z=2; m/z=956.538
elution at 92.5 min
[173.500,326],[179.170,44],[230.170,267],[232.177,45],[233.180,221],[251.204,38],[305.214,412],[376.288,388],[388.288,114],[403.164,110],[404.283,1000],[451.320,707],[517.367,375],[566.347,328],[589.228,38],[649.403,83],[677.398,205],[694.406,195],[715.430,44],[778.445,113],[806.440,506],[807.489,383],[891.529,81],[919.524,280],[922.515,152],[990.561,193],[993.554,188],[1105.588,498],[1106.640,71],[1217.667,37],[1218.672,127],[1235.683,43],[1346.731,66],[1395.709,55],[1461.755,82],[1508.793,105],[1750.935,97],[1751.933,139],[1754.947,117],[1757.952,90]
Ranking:
#1 (tmtpro)-VLC(cam)ELADLQDK(tmtpro) (confidence 0.99)
Modifications: a TMTpro tag on the N-terminus, carbamidomethylation on C3 and a TMTpro tag on K11 | Molecular formula: C71[13C]14H144N16[15N]4O26S | Bonds covered: 10 of 10 | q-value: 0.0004 | Precursor neutral mass: 1911.061 Da
Ion assignments: 305.214: cleaved tag | 376.288: a1 | 403.164: int(LC(cam)E) | 404.283: b1 | 451.320: y1 | 517.367: b2 | 566.347: y2 | 649.403: a3 | 677.398: b3 | 694.406: y3 | 778.445: a4 | 806.440: b4 | 807.489: y4 | 891.529: a5 | 919.524: b5 | 922.515: y5 | 990.561: b6 | 993.554: y6 | 1105.588: b7 | 1106.640: y7 | 1217.667: y8-H2O | 1218.672: b8 | 1235.683: y8 | 1346.731: b9 | 1395.709: y9 | 1461.755: b10 | 1508.793: y10

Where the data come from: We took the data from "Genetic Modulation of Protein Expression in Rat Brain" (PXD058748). The analysed material came from Rattus norvegicus. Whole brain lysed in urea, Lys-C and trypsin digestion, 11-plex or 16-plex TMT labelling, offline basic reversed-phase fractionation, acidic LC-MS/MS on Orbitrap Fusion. Proteolysis was carried out with trypsin. MS/MS on Orbitrap Fusion, fragmentation by HCD.